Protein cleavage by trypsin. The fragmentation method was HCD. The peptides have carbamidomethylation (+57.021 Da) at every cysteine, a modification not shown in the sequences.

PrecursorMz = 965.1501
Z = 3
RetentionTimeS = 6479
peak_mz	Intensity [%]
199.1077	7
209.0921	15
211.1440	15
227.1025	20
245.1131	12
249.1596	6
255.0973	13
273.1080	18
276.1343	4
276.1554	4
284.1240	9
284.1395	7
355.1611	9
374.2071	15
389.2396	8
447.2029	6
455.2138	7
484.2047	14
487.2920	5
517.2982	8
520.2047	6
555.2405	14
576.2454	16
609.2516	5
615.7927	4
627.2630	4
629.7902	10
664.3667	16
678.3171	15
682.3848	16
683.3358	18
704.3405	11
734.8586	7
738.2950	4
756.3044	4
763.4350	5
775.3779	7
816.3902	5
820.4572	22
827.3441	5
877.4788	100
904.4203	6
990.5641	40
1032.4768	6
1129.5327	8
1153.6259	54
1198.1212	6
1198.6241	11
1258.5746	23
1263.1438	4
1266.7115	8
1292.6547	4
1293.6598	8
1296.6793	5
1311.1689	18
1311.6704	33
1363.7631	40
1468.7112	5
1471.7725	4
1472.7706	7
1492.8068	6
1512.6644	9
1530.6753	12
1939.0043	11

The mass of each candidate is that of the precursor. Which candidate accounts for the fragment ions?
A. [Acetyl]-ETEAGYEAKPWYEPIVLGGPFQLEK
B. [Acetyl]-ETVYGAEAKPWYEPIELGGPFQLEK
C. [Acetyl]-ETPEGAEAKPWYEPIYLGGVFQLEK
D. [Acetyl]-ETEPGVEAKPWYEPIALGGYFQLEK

C fits best.

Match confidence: 0.99
Peaks accounted for:
199.1077	internal TP
209.0921	internal PE-H2O
211.1440	internal PI
227.1025	internal PE
245.1131	a2
255.0973	b2-H2O
273.1080	b2
276.1343	internal FQ
276.1554	y2
284.1240	internal PEG
284.1395	internal PW
355.1611	internal PEGA
374.2071	internal PIY
389.2396	y3
447.2029	internal PWY
484.2047	internal PEGAE
487.2920	internal PIYL
517.2982	y4
555.2405	internal PEGAEA
576.2454	internal PWYE
609.2516	b6-H2O
627.2630	b6
664.3667	y5
682.3848	y12++
738.2950	b7-H2O
756.3044	b7
763.4350	y6
820.4572	y7
827.3441	b8
877.4788	y8
990.5641	y9
1153.6259	y10
1198.1212	y21++
1198.6241	y21++ isotope
1266.7115	y11
1311.1689	y23++
1311.6704	y23++ isotope
1363.7631	y12
1492.8068	y13
1512.6644	b13-H2O
1530.6753	b13
1939.0043	y16